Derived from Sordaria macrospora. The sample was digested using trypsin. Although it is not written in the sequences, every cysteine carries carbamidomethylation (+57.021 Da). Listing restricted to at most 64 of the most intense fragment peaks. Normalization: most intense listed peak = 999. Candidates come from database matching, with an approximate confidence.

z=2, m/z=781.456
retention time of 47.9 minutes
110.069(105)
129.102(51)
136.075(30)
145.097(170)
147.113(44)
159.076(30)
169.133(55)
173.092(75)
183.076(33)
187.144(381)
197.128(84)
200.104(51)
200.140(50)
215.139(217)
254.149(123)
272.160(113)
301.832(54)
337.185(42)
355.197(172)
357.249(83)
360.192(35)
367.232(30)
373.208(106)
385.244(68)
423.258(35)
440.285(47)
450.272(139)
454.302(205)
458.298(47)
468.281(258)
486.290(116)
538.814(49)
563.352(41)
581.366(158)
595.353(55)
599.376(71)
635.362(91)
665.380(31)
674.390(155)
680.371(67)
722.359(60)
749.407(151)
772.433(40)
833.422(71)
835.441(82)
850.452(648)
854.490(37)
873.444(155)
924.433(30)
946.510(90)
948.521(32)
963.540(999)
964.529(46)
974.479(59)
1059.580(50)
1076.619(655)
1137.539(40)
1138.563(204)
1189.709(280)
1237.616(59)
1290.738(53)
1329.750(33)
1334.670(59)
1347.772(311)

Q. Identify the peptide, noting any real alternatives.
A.
1. TLGTLIITNGQFRK (near certain, 99%)

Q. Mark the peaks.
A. 129.102 (y1-H2O) | 147.113 (y1) | 159.076 (internal GT) | 187.144 (a2) | 197.128 (b2-H2O) | 215.139 (b2) | 254.149 (b3-H2O) | 272.160 (b3) | 355.197 (b4-H2O) | 373.208 (b4) | 385.244 (internal LGTL) | 458.298 (a5) | 468.281 (b5-H2O) | 486.290 (b5) | 538.814 (y9++) | 581.366 (b6-H2O) | 595.353 (y10++) | 599.376 (b6) | 635.362 (y5) | 665.380 (y12-H2O++) | 674.390 (y12++) | 749.407 (y6) | 833.422 (y7-NH3) | 850.452 (y7) | 946.510 (y8-NH3) | 963.540 (y8) | 1076.619 (y9) | 1189.709 (y10) | 1329.750 (y12-H2O) | 1347.772 (y12)

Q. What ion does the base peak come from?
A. Peak m/z 963.540 -> y8: the last 8 residues (ITNGQFRK), charge 1+.

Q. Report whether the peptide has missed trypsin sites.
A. Missed after R13; count 1.